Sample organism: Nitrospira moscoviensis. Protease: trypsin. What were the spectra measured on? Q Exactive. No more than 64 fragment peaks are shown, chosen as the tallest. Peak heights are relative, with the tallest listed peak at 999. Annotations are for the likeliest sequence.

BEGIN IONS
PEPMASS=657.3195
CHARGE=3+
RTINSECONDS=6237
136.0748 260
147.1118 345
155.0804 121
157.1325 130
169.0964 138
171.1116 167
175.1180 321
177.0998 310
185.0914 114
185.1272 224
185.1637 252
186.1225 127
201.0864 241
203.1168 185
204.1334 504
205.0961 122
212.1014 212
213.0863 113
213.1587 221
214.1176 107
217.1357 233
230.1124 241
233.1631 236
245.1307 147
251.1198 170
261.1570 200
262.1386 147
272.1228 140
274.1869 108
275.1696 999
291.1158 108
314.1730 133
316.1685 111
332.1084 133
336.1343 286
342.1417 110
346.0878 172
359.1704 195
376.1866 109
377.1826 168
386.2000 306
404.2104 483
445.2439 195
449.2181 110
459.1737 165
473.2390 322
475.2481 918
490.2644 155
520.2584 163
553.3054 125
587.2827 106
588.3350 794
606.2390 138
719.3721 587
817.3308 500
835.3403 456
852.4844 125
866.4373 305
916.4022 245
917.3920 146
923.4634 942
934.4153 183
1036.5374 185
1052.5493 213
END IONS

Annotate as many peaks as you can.
147.1118 y1 +K | 204.1334 y2 +G | 275.1696 y3 +A | 404.2104 y4 +E | 475.2481 y5 +A | 588.3350 y6 +L | 719.3721 y7 +M | 866.4373 y8 +F | 923.4634 y9 +G | 1036.5374 y10 +L | 230.1124 b2 +QT | 377.1826 b3 +F | 490.2644 b4 +I | 835.3403 b7 +DDD | 934.4153 b8 +V | 186.1225 y2-H2O | 386.2000 y4-H2O | 212.1014 b2-H2O | 213.0863 b2-NH3 | 359.1704 b3-H2O | 473.2390 b4-NH3 | 587.2827 b5-H2O | 817.3308 b7-H2O | 916.4022 b8-H2O | 917.3920 b8-NH3 | 157.1325 internal-LA-CO | 171.1116 internal-LG | 177.0998 internal-GF-CO | 185.1272 internal-LA | 185.1637 internal-VL-CO | 201.0864 internal-AE | 205.0961 internal-GF | 213.1587 internal-VL | 217.1357 internal-ML-CO | 233.1631 internal-FI-CO | 245.1307 internal-ML | 261.1570 internal-FI | 272.1228 internal-AEA | 316.1685 internal-MLA | 336.1343 internal-GFM | 346.0878 internal-DDD | 376.1866 internal-FID | 449.2181 internal-LGFM

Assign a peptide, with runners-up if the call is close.
QTFIDDDVLGFMLAEAGK
Conf.: 99%

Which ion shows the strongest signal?
m/z: 275.1696 | Ion: y3 | Description: the last 3 residues (AGK), charge 1+

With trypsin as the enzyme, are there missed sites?
Missed cleavages: none.